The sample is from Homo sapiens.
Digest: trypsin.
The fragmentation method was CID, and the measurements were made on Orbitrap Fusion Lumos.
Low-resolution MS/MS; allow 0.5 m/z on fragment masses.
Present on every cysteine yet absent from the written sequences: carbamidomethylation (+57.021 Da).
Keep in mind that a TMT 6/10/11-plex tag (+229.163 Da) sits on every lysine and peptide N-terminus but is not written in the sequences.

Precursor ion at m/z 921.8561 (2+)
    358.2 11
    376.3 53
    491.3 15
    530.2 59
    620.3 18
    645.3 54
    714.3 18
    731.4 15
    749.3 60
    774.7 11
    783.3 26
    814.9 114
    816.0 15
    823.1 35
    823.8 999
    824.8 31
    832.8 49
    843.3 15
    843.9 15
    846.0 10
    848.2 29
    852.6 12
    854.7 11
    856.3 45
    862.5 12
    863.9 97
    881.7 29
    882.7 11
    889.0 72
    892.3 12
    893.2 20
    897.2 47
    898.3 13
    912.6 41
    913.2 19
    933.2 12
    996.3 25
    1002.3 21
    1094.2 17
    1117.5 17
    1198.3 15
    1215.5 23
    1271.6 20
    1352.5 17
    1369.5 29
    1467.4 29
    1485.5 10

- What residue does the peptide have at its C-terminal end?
  Lysine (K)

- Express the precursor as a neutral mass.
  Multiplying (m/z − 1.00728) by 2 gives a neutral mass of 1841.698 Da.

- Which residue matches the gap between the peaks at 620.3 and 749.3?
  The interval measures 129.0 and matches glutamate (E), residue mass 129.0.

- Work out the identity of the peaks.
  376.3 is y1+ +K, 491.3 is y2+ +D, 620.3 is y3+ +E, 749.3 is y4+ +E, 530.2 is b3+ +QGD, 645.3 is b4+ +D, 1215.5 is y8-H3PO4+, 714.3 is b5-H3PO4+, 996.3 is b7-H3PO4+, 1369.5 is b10-H3PO4+

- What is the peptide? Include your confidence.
  QGDDS[Phospho]S[Phospho]DEEDK (99%)